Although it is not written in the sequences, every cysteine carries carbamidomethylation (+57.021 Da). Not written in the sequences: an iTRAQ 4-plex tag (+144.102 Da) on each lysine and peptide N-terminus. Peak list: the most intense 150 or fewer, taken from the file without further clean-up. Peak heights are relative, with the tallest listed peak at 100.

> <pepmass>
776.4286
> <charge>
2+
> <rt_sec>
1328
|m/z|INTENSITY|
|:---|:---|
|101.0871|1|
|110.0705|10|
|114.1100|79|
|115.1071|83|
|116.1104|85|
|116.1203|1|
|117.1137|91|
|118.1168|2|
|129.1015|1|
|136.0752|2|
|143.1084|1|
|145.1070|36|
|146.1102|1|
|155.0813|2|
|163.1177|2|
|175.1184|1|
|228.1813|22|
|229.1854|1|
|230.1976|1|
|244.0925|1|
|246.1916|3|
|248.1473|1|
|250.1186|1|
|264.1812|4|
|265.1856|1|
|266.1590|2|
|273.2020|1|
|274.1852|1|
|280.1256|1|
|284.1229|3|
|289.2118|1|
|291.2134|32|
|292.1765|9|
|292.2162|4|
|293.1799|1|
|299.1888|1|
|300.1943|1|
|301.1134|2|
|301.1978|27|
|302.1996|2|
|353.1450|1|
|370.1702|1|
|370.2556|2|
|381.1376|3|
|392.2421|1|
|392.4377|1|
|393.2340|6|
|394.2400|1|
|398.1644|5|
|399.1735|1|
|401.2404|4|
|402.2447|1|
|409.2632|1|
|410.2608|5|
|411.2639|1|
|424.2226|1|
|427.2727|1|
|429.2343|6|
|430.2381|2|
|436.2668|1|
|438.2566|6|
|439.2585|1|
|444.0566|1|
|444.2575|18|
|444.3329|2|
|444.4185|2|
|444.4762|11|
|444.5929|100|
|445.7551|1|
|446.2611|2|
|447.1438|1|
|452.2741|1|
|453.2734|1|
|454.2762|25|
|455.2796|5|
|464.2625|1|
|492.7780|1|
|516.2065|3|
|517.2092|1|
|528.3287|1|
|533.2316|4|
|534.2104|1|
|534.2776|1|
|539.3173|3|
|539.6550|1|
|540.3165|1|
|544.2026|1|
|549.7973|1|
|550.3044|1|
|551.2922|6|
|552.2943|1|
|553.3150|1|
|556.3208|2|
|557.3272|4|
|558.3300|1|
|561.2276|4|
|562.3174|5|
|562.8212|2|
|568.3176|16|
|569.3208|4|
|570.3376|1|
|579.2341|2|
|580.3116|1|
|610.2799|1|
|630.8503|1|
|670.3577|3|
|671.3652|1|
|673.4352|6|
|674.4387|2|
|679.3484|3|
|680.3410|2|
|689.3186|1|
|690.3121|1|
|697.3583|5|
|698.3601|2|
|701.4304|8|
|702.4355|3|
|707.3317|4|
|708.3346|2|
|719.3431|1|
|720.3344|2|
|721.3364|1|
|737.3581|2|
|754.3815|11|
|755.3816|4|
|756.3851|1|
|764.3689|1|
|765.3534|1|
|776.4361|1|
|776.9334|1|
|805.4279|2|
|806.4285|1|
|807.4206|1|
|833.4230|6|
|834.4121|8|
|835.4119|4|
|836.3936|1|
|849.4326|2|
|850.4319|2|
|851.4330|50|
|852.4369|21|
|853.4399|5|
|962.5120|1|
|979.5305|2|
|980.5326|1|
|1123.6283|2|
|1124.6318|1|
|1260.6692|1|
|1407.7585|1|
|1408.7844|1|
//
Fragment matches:
| m/z | ion |
|---|---|
| 291.2134 | y_1+ +K |
| 454.2762 | y_2+ +Y |
| 568.3176 | y_3+ +N |
| 697.3583 | y_4+ +E |
| 754.3815 | y_5+ +G |
| 851.4330 | y_6+ +P |
| 1123.6283 | y_7+ +K |
| 562.3174 | y_7++ |
| 630.8503 | y_8++ +H |
| 292.1765 | b_1+ +F |
| 429.2343 | b_2+ +H |
| 701.4304 | b_3+ +K |
| 492.7780 | b_6++ +PGE |
| 549.7973 | b_7++ +N |
| 273.2020 | y_1-H2O+ |
| 274.1852 | y_1-NH3+ |
| 436.2668 | y_2-H2O+ |
| 550.3044 | y_3-H2O+ |
| 551.2922 | y_3-NH3+ |
| 679.3484 | y_4-H2O+ |
| 737.3581 | y_5-NH3+ |
| 833.4230 | y_6-H2O+ |
| 834.4121 | y_6-NH3+ |
| 553.3150 | y_7-H2O++ |
| 264.1812 | a_1+ |
| 401.2404 | a_2+ |
| 673.4352 | a_3+ |
| 776.4361 | precursor++ |
| 155.0813 | int(PG) |
| 244.0925 | int(EN) |
| 284.1229 | int(PGE) |
| 301.1134 | int(GEN) |
| 370.2556 | int(KP) |
| 398.1644 | int(PGEN) |
| 410.2608 | int(HK) |
| 427.2727 | int(KPG) |
| 556.3208 | int(KPGE) |
| 561.2276 | int(PGENY) |
| 110.0705 | Imm-H |
| 136.0752 | Imm-Y |
| 145.1070 | intact tag |
| 114.1100 | reporter ion |
| 115.1071 | reporter ion |
| 116.1104 | reporter ion |
| 116.1203 | reporter ion |
| 117.1137 | reporter ion |
| 118.1168 | reporter ion isotope |
| 146.1102 | intact tag isotope |
| 265.1856 | a_1+ isotope |
| 292.2162 | y_1+ isotope |
| 293.1799 | b_1+ isotope |
| 402.2447 | a_2+ isotope |
| 411.2639 | int(HK) isotope |
| 430.2381 | b_2+ isotope |
| 455.2796 | y_2+ isotope |
| 552.2943 | y_3-NH3+ isotope |
| 562.8212 | y_7++ isotope |
| 569.3208 | y_3+ isotope |
| 674.4387 | a_3+ isotope |
| 698.3601 | y_4+ isotope |
| 702.4355 | b_3+ isotope |
| 755.3816 | y_5+ isotope |
| 756.3851 | y_5+ 2nd isotope |
| 776.9334 | precursor++ isotope |
| 835.4119 | y_6-NH3+ isotope |
| 852.4369 | y_6+ isotope |
| 853.4399 | y_6+ 2nd isotope |
| 1124.6318 | y_7+ isotope |
Interpretation: FHKPGENYK (very likely, 90%)
Monoisotopic mass: 1550.8571 Da
Mass error: -9.3 ppm
Backbone bonds with an ion: 8 of 8
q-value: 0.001
Protein match: Glutamine--tRNA ligase (QARS1, P47897)
Protein positions: 231-239
Species: Homo sapiens

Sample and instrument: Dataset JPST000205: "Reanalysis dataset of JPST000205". Sample origin: Homo sapiens. Conditions of this sample: strain: HCT116; material: cells; health: colorectal cancer; itraq mix: metastatic clone (116, 117) vs non-metastatic parent clone (114, 115). The digest was prepared with trypsin. Acquisition was done on LTQ Orbitrap Velos.